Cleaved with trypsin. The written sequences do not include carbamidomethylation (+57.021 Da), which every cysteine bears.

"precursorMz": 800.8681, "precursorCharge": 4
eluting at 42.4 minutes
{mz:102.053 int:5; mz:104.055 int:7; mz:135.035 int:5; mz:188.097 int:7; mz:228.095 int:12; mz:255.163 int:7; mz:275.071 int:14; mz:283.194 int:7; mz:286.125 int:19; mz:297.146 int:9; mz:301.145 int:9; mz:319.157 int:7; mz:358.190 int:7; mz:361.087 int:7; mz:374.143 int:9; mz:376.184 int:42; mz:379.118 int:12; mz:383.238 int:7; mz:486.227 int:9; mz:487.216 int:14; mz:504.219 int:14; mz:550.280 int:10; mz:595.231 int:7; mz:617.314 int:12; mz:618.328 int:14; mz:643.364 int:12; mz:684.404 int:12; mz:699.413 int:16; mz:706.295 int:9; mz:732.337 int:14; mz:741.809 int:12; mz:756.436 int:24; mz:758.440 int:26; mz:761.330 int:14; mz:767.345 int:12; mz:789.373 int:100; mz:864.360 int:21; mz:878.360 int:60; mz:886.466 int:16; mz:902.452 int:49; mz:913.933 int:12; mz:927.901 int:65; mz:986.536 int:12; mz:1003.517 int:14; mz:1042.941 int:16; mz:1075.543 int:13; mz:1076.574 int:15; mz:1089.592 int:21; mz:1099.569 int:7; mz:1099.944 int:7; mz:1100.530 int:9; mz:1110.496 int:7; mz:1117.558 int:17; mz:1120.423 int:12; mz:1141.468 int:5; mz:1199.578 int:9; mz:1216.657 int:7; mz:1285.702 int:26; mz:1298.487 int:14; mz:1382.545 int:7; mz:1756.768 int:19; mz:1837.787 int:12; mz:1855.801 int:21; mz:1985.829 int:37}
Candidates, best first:
1. CNVSNTHTSHCLASGEVMVNTLGDLQGNGK, 90%
Mods: only the fixed ones
Formula: C128H210N42O48S3
Error: -0.4 ppm
Matched intensity: 36%
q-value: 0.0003
Order not fixed by the main ion series: C1-N2, S4-S9, H10-C11, S14-E16, L22-Q26, G27-K30
Identified fragments: 927.901 (b(17)++), 878.360 (b(16)++), 1985.829 (b(18)), 886.466 (y(18)-H2O++), 1042.941 (b(19)++), 732.337 (y(28)++++), 1298.487 (b(11)), 275.071 (b(2)), 741.809 (b(13)++), 767.345 (b(21)+++), 1120.423 (b(10)-H2O), 1837.787 (b(17)-NH3), 550.280 (y(11)-NH3++), 301.145 (y(3)-NH3), 374.143 (b(3)), 486.227 (y(5)-NH3), 1100.530 (y(21)++), 706.295 (b(12)++), 104.055 (imm. M), 1099.944 (b(20)++), 188.097 (y(4)++), 1099.569 (y(11)-NH3), 1141.468 (b(21)-H2O++), 102.053 (imm. E)